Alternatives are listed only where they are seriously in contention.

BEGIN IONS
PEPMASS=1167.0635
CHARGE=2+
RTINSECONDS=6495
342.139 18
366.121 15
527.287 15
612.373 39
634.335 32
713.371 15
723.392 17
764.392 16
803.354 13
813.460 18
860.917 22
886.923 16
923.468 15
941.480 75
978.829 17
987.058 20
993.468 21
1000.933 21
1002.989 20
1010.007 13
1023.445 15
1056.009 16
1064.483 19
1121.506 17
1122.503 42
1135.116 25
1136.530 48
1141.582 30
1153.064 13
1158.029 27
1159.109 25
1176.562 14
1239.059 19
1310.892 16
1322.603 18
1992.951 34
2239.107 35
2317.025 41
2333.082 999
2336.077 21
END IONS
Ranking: {"VSLQALEAEAEAGAETEAM(ox)LQR": "probable, 90%"}
Theoretical neutral mass: 2332.1217 Da
Matched intensity: 14%
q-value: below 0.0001
Protein match: NHS-like protein 3 (NHSL3, Q9P206)
Location: 214-235
Neutral mass: 2332.112 Da
Stretches of unproven order: V1-L6, E7-E9, A10-E11, E15-E17, A18-R22
Peak annotations:
- b6, 612.373
- y5, 634.335
- b7-H2O, 723.392
- b9-H2O, 923.468
- b9, 941.480
- y8, 993.468
- y9, 1064.483
- y10, 1121.506
- b11, 1141.582

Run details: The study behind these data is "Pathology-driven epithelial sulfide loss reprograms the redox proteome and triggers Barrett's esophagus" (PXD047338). Sample from Homo sapiens. Experimental condition: material: esophageal biopsy. Protein cleavage by trypsin. For these measurements the instrument was timsTOF Pro 2.